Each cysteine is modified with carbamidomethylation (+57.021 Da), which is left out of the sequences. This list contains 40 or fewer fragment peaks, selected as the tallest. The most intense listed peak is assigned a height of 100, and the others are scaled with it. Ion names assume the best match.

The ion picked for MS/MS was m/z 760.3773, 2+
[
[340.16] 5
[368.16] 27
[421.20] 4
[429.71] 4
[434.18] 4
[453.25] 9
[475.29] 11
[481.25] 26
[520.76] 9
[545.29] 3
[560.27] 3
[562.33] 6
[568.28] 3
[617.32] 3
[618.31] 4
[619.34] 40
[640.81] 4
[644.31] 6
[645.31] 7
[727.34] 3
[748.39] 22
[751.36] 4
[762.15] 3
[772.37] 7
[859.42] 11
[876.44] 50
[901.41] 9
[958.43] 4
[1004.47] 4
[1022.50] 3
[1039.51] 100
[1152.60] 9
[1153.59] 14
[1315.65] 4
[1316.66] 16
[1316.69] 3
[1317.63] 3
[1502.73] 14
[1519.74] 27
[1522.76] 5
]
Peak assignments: 1039.51 is y8, 876.44 is y7, 619.34 is y5, 1519.74 is precursor, 368.16 is b3, 481.25 is b4, 748.39 is y6, 475.29 is y3, 859.42 is y7-NH3, 453.25 is a4, 1152.60 is y9, 901.41 is b7, 772.37 is b6, 562.33 is y4, 644.31 is b5, 340.16 is a3, 958.43 is b8, 1315.65 is y10, 568.28 is y9-NH3++, 545.29 is y4-NH3
Candidate peptides:
1) GFYIYQEGSK(hib)NK, 90%
Monoisotopic mass: 1518.7355 Da | Protein match: Trifunctional enzyme subunit alpha, mitochondrial (Hadha, Q8BMS1) | Species: Mus musculus | Neutral mass: 1518.740 Da | Residues the ladder does not order: G1-F2, K10-K12

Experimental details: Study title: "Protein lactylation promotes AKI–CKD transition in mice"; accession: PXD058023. Species sampled: Mus musculus. Conditions of this sample: material: kidney. Digested with trypsin. The mass spectrometer was timsTOF Pro. Fragment peaks have been charge-reduced to 1+ wherever their charge could be determined.